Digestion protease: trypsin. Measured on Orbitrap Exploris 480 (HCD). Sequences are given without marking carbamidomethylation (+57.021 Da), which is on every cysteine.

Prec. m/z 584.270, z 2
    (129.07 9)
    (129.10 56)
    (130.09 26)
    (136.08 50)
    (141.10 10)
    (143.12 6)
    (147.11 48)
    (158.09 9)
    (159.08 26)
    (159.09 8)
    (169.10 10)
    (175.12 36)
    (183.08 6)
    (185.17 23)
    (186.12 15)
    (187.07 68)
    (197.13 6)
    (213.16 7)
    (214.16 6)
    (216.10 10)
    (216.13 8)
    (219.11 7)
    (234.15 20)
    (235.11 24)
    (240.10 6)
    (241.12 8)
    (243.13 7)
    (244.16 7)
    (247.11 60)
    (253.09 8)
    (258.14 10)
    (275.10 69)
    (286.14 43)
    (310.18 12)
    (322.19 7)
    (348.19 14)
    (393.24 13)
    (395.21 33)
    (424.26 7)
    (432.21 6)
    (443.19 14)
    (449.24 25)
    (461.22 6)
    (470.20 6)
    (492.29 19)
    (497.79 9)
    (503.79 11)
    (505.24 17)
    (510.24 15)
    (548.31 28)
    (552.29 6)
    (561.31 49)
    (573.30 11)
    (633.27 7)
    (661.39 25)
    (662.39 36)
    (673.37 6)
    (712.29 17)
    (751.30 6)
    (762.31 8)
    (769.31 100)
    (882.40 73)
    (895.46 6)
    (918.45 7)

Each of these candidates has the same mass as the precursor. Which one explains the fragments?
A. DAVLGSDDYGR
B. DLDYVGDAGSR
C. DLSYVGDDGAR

(A)
Totals of matched b and y ions: 8 for A, 2 for B and 1 for C.

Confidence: 99%
Annotation: 136.08: immonium Y, 158.09: y1-NH3+, 159.08: a2+, 175.12: y1+, 187.07: b2+, 258.14: a3+, 286.14: b3+, 395.21: y3+, 510.24: y4+, 712.29: y6+, 751.30: y7-H2O+, 769.31: y7+, 882.40: y8+